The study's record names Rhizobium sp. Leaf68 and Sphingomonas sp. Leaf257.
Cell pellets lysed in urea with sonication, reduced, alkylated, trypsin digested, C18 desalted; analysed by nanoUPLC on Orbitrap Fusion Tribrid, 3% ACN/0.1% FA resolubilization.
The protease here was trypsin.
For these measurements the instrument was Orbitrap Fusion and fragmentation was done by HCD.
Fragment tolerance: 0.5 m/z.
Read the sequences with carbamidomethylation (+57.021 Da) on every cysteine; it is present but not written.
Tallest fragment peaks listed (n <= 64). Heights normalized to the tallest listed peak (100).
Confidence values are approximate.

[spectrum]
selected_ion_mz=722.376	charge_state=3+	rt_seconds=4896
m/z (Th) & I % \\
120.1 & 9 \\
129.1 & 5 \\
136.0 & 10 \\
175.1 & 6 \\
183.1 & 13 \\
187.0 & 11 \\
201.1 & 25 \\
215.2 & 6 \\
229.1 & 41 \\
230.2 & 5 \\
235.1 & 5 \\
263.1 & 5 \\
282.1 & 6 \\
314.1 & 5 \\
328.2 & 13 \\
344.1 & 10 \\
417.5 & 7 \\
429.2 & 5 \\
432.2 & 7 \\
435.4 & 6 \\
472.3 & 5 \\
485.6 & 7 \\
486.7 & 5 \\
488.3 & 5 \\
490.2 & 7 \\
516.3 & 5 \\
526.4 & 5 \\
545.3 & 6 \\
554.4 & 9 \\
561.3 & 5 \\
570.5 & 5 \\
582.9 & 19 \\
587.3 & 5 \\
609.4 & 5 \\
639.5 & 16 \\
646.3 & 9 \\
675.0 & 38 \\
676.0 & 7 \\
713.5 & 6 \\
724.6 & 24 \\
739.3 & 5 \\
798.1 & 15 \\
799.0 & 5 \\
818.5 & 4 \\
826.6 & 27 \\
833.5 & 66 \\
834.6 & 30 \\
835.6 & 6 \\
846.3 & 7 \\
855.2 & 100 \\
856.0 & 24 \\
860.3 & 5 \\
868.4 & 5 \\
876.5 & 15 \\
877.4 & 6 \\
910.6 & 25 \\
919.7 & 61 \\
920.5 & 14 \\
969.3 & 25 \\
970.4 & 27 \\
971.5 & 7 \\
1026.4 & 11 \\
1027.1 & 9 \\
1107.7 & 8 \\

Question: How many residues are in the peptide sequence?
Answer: The peptide has 20 residues.

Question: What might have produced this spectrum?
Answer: LDVEGGFVAIGHHPATELFR - 99%

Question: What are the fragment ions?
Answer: 175.1 y1 | 435.4 y3 | 833.5 y7 | 970.4 y8 | 1107.7 y9 | 554.4 y9++ | 582.9 y10++ | 639.5 y11++ | 675.0 y12++ | 724.6 y13++ | 798.1 y14++ | 826.6 y15++ | 855.2 y16++ | 919.7 y17++ | 969.3 y18++ | 1026.4 y19++ | 229.1 b2 | 328.2 b3 | 910.6 y17-H2O++ | 201.1 a2 | 120.1 F immonium | 834.6 y7 isotope | 971.5 y8 isotope

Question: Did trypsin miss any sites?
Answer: It has none.

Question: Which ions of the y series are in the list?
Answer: y1, y3, y7, y8, y9, y10, y11, y12, y13, y14, y15, y16, y17, y18 and y19.